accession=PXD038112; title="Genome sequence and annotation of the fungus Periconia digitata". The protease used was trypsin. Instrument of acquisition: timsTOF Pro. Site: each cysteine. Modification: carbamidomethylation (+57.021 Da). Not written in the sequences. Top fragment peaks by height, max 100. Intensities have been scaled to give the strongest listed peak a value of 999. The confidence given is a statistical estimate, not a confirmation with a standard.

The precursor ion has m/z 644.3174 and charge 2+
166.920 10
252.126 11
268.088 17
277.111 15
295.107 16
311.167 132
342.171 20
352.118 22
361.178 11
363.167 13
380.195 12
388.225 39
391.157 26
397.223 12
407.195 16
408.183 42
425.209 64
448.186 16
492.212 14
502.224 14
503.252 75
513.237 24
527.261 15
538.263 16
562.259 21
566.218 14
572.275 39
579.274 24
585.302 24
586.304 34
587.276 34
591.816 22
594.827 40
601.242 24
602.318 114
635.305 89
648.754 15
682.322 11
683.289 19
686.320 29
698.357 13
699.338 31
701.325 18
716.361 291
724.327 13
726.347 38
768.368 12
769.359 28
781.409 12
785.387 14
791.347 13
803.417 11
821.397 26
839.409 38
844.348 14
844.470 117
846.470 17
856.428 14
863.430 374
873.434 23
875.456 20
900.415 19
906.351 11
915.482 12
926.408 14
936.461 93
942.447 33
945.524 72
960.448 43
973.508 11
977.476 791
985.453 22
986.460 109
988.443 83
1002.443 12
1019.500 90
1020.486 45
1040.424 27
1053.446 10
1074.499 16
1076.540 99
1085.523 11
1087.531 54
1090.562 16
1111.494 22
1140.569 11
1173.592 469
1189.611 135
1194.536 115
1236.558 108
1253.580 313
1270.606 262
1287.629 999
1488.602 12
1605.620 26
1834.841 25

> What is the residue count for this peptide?
11 residues in total.

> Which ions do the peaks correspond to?
311.17 [b3], 388.23 [y3], 407.20 [b4-18], 408.18 [b4-17], 425.21 [b4], 503.25 [y4], 572.28 [b5], 585.30 [y5-17], 602.32 [y5], 635.31 [prec-18(2+)], 686.32 [b6], 698.36 [y6-18], 699.34 [y6-17], 716.36 [y6], 768.37 [b7-17], 785.39 [b7], 863.43 [y7], 900.42 [b8], 960.45 [y8-17], 977.48 [y8], 1076.54 [y9], 1173.59 [y10], 1287.63 [prec]

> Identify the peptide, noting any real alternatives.
NPVNFNVDNVR, 0.99

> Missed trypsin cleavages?
No site was missed.

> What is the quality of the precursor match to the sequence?
m/z calculated: 644.3257. Resulting error: -12.8 ppm.

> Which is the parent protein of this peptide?
T-complex protein 1 subunit theta (PDIGIT_LOCUS7537, A0A9W4XVG0), residues 193 to 203.

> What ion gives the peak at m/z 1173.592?
mz=1173.592; ion=y10; description=the last 10 residues (PVNFNVDNVR), charge 1+